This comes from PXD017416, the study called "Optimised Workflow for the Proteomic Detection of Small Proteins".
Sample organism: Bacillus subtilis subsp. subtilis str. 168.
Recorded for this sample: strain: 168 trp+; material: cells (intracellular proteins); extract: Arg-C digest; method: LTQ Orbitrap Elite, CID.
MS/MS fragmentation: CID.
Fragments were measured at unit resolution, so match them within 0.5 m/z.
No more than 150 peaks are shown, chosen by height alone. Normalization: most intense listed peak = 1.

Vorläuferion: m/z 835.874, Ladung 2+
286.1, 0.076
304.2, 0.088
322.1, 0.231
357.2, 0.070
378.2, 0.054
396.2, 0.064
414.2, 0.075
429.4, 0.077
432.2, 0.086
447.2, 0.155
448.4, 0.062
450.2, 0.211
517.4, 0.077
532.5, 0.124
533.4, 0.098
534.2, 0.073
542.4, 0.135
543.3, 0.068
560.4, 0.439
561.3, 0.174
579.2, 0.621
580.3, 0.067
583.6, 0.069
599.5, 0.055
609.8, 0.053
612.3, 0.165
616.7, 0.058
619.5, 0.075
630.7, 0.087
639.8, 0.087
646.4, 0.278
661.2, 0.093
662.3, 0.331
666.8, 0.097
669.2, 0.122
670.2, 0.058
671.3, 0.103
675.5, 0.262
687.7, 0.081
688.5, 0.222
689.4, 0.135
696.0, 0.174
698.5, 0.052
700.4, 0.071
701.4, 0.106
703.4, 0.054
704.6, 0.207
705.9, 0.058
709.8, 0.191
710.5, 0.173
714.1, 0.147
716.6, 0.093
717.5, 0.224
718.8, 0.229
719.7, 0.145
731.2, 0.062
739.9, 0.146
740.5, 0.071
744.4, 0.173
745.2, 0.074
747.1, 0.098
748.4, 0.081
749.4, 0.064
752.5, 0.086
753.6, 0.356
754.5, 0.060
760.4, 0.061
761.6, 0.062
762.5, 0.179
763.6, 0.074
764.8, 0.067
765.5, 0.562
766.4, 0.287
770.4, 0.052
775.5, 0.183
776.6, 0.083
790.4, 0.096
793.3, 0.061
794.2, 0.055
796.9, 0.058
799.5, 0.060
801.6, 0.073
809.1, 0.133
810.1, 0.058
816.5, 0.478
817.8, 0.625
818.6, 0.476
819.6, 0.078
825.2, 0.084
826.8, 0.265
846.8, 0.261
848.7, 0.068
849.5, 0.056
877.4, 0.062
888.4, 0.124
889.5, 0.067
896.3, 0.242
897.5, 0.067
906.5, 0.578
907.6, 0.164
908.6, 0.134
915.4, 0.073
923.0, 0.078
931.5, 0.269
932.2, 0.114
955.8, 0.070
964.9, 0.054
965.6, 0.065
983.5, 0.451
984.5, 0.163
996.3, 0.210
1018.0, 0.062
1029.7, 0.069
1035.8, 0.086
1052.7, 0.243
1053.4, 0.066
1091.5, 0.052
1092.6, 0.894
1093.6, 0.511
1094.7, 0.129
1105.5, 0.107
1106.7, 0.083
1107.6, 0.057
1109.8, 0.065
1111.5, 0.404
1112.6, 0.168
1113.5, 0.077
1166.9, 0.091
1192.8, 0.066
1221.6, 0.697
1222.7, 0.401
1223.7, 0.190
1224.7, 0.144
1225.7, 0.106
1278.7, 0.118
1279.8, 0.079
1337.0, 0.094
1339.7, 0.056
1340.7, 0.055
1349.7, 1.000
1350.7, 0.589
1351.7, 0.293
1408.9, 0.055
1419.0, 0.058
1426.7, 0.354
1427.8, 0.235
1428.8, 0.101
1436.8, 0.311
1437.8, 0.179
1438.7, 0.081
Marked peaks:
y3 +SSE	322.1
y5 +GA	450.2
y6 +E	579.2
y7 +W	765.5
y8 +M	896.3
y9 +S	983.5
y10 +K	1111.5
y12 +DL	1339.7
y13 +S	1426.7
y13^2	714.1
b4	447.2
b5 +L	560.4
b6 +K	688.5
b7 +S	775.5
b8 +M	906.5
b9 +W	1092.6
b10 +E	1221.6
b11 +G	1278.7
b12 +A	1349.7
b13 +S	1436.8
y9-18	965.6
b4-18	429.4
b5-18	542.4
a5	532.5
a3 or y3-18	304.2
b4 isotope	448.4
y6 isotope	580.3
y7 isotope	766.4
b7 isotope	776.6
y8 isotope	897.5
b8 isotope	907.6
y9 isotope	984.5
b9 isotope	1093.6
y10 isotope	1112.6
b10 isotope	1222.7
b11 isotope	1279.8
y12 isotope	1340.7
b12 isotope	1350.7
y13 isotope	1427.8
b13 isotope	1437.8
Sequences that fit: {"MISDLKSMWEGASSE": 0.99}
Modifications: none
Molecular formula: C70H111N17O26S2
Calculated monoisotopic mass: 1669.7328 Da
Explained intensity: 46%
Cleavages seen: 12 of 14
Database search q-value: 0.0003
Organism: Bacillus subtilis
Precursor neutral mass: 1669.733 Da
Residues the ladder does not order: M1-I2, S14-E15